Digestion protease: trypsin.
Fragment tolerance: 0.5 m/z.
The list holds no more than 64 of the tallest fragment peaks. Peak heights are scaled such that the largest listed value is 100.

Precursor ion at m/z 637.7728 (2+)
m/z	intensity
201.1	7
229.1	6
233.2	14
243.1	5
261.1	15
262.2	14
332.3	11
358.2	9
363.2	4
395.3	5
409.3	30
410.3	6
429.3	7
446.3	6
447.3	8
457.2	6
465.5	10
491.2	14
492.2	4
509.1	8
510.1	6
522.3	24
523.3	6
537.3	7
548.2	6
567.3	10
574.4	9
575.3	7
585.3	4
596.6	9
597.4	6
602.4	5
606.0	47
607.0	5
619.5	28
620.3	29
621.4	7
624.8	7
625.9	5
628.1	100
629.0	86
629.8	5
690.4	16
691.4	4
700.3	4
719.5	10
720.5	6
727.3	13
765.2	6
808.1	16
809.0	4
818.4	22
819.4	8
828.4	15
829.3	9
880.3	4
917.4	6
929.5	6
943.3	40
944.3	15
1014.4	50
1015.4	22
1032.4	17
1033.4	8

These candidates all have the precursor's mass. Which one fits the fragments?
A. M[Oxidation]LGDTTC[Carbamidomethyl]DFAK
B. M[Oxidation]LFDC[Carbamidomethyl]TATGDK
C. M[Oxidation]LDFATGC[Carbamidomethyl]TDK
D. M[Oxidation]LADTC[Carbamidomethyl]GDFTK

D fits best. Matched b and y ions per candidate: 2 for A, 5 for B, 5 for C and 13 for D.

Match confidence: high, 99%
What each peak is: 395.3 (y3+ +FTK), 567.3 (y5+ +GD), 727.3 (y6+ +C[Carbamidomethyl]), 828.4 (y7+ +T), 943.3 (y8+ +D), 1014.4 (y9+ +A), 261.1 (b2+ +M[Oxidation]L), 332.3 (b3+ +A), 447.3 (b4+ +D), 548.2 (b5+ +T), 765.2 (b7+ +C[Carbamidomethyl]G), 880.3 (b8+ +D), 243.1 (b2-H2O+), 429.3 (b4-H2O+), 233.2 (a2+), 829.3 (y7+ isotope), 944.3 (y8+ isotope), 1015.4 (y9+ isotope)